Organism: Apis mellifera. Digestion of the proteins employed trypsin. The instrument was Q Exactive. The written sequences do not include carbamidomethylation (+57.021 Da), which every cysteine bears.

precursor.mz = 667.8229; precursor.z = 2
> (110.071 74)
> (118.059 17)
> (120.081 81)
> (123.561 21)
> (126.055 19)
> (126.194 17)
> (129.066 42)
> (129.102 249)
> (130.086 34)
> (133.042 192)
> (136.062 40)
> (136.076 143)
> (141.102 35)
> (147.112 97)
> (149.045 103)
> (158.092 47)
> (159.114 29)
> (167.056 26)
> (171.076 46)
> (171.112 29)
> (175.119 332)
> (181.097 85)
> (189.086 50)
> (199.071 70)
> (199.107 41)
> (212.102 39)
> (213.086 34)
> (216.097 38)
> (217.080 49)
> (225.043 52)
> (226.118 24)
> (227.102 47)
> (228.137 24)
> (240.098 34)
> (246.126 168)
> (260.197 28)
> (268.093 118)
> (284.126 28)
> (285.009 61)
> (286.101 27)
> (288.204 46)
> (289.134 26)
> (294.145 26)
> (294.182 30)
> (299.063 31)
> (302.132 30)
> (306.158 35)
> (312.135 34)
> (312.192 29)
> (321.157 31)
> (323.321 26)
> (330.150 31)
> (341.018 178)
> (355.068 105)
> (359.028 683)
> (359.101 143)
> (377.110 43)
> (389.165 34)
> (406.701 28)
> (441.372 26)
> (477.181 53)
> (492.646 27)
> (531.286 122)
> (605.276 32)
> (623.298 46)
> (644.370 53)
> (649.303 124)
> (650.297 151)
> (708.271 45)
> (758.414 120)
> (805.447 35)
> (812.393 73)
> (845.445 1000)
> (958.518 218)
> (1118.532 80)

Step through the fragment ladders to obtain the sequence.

From precursor m/z 667.8229 and charge 2+, the neutral mass comes to 1333.631 Da.

y series (read from the C-terminus; start 19.018, water plus a proton):
y1 175.119: +156.101 = R
y2 288.204: +113.085 = L/I
y4 531.286: +243.082 = perhaps D + Q, or E + N, or G + W (order unknown)
y5 644.370: +113.084 = L/I
y6 758.414: +114.044 = N
y7 845.445: +87.031 = S
y8 958.518: +113.073 = L/I
Mass difference, last y ion to MH+: 376.12 = a stretch of undetermined residues

b ions in order from the N-terminus, measured from a proton (1.007):
b2 217.080: +216.073 = perhaps D + T, or E + S (order unknown)
b3 377.110: +160.030 = C(+57.02)

What the steps support is {216.073}CLSNL{243.082}LR; they leave the rest open. Each L may be isoleucine.

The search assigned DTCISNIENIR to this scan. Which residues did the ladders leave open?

216.073 = DT (calculated 216.075)
243.082 = EN (calculated 243.086)
Peptide mass: 1333.630 Da (calculated).

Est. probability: 99%
Explained peaks: 845.445 [y7] | 175.119 [y1] | 958.518 [y8] | 133.042 [Imm-C(cam)] | 359.101 [b3-H2O] | 531.286 [y4] | 758.414 [y6] | 199.071 [b2-H2O] | 644.370 [y5] | 189.086 [a2] | 217.080 [b2] | 158.092 [y1-NH3] | 288.204 [y2] | 377.110 [b3]